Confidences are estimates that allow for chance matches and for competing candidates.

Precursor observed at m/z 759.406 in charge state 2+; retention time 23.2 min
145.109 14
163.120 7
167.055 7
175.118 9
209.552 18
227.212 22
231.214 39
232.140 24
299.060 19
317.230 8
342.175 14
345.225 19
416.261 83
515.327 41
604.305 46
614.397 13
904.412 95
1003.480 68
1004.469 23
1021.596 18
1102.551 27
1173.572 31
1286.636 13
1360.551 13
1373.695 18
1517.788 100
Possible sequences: {"(itraq4)-SIAVVGGADGTSPSR": 0.99}
Formula: C60[13C]3H108N19[15N]O23
Theoretical neutral mass: 1516.7967 Da
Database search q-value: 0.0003
Residues whose order the peaks leave open: G6-D9, G10-S14
Assignments:
145.109,intact tag
175.118,y1
232.140,b1
317.230,a2
342.175,y3-NH3
345.225,b2
416.261,b3
515.327,b4
604.305,y6
614.397,b5
904.412,y10
1003.480,y11
1102.551,y12
1173.572,y13
1517.788,precursor

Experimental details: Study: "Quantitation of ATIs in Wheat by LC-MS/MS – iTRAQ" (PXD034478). Species in the dataset: Triticum aestivum and Triticum turgidum subsp. durum. Conditions of this sample: material: wholemeal flour (grain); extract: total extractable protein (50% 1-propanol, Tris-HCl, DTT), tryptic peptides; itraq mix: control cultivar (114, 116) and ATI-silenced line (115, 117). Peptides were generated by digestion with trypsin. Instrument for these spectra: Q Exactive HF.